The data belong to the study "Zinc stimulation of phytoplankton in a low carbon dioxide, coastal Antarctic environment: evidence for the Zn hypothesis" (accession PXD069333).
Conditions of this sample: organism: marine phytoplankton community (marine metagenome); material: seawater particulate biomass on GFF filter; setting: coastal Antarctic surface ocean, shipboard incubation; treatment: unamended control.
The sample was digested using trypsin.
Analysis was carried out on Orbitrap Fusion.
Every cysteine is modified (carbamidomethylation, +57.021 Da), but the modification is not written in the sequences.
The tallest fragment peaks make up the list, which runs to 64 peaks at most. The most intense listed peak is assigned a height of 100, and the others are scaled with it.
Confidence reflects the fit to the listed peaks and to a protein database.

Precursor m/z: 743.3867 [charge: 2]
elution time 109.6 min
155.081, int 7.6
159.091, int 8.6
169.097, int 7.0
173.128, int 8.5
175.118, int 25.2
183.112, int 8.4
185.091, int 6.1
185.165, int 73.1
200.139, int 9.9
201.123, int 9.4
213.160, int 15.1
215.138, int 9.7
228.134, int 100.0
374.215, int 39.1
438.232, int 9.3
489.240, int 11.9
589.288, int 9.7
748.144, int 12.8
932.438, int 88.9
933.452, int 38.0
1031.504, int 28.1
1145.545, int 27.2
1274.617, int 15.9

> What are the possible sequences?
LNLNVSQIDDAGAR
Match probability: 0.99

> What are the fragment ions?
* 228.134 = b2
* 932.438 = y9
* 374.215 = y4
* 1031.504 = y10
* 1145.545 = y11
* 175.118 = y1
* 489.240 = y5
* 200.139 = a2
* 438.232 = b4-NH3